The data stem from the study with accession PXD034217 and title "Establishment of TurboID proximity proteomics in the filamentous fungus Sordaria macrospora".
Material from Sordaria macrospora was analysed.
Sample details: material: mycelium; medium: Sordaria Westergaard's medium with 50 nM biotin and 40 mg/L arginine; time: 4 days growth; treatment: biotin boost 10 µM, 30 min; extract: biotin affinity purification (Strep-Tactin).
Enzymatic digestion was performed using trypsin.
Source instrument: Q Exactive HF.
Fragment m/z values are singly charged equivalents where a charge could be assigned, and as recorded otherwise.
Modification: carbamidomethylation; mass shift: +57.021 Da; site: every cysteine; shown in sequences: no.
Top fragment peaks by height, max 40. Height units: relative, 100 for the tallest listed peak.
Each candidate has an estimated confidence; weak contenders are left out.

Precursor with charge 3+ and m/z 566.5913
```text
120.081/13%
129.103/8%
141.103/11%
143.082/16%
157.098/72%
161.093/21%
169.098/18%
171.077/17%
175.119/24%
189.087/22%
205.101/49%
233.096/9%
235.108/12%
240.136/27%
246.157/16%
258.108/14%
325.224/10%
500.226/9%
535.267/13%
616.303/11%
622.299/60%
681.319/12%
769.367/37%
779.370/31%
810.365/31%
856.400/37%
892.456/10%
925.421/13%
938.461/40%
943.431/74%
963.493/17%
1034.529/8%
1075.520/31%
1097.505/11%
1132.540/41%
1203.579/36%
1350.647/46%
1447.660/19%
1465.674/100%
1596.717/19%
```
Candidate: TMDFAGHKEDVYER
Est. probability: 99%
Modifications: none
Formula: C73H108N20O25S
Theoretical neutral mass: 1696.7515 Da
Source protein: Ketol-acid reductoisomerase, mitochondrial (SMACR_03111, A0A8S8ZUD5)
Protein positions: 55-68
Taxon: Sordaria macrospora
Measured neutral mass: 1696.752 Da
Residues the ladder does not order: D10-E13
Fragment assignments:
immonium F 120.081
y1 175.119
a2 205.101
b2 233.096
b9-H2O(2+) 500.226
y5 681.319
y6 810.365
y7 938.461
y8 1075.520
y9 1132.540
y10 1203.579
y11 1350.647
y12-H2O 1447.660
y12 1465.674
y13 1596.717